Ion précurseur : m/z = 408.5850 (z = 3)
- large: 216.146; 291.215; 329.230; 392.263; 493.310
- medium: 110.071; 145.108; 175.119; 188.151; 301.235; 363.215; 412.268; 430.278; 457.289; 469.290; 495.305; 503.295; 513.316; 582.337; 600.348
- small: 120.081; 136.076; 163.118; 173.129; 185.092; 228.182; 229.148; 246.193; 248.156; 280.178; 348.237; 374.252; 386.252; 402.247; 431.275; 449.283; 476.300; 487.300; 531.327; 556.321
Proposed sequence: [iTRAQ4plex]-AITTSLTTK[iTRAQ4plex], probability 99%
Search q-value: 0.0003
From protein: UDP-glucose:glycoprotein glucosyltransferase 1 (Uggt1, Q6P5E4)
Organism: Mus musculus
Order not fixed by the main ion series: S5-L6
Fragment assignments: 291.215 y1, 392.263 y2, 493.310 y3, 329.230 b2, 216.146 b1, 412.268 b3-H2O, 145.108 tag ion, 600.348 b5-H2O, 513.316 b4-H2O, 430.278 b3, 301.235 a2, 188.151 a1, 374.252 y2-H2O, 531.327 b4

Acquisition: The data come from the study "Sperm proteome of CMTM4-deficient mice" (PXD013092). The analysed material came from Mus musculus. Sample details: material: sperm; itraq mix: Cmtm4 knockout and wild type. Digestion of the proteins employed trypsin. The mass spectrometer used for acquisition was Q Exactive.